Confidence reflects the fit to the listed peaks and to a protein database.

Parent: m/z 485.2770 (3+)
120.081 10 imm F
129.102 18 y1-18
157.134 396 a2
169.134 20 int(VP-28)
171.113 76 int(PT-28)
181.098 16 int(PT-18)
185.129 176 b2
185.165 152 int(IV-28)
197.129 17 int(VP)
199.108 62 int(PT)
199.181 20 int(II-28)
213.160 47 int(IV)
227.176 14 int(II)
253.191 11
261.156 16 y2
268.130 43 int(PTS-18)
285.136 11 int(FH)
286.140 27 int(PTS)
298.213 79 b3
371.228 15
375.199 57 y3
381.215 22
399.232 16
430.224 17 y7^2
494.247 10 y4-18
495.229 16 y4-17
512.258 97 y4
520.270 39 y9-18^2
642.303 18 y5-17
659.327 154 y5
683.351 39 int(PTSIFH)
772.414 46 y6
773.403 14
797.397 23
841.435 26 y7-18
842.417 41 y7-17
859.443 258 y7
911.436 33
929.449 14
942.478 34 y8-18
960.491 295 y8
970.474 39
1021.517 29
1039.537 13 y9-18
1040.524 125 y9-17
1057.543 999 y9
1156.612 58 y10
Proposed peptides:
1. AIIVPTSIFHNNK: 99%
Modified residues: none | Chemical formula: C67H108N18O18 | Theoretical neutral mass: 1452.8089 Da | Precursor mass error: +0.2 ppm | Cleavages seen: 10 of 12 | Protein's organism: Trichoplusia ni

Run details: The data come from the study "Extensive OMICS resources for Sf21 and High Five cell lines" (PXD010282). Species listed for the study: Spodoptera frugiperda and Trichoplusia ni. Experimental condition: strain: High Five; material: cells; extract: tryptic peptides, high pH reversed-phase prefractionated; method: MaxQuant Andromeda peak list, HCD FTMS. Digestion of the proteins employed trypsin. Fragments with a clear isotope pattern were recalculated as singly charged ions.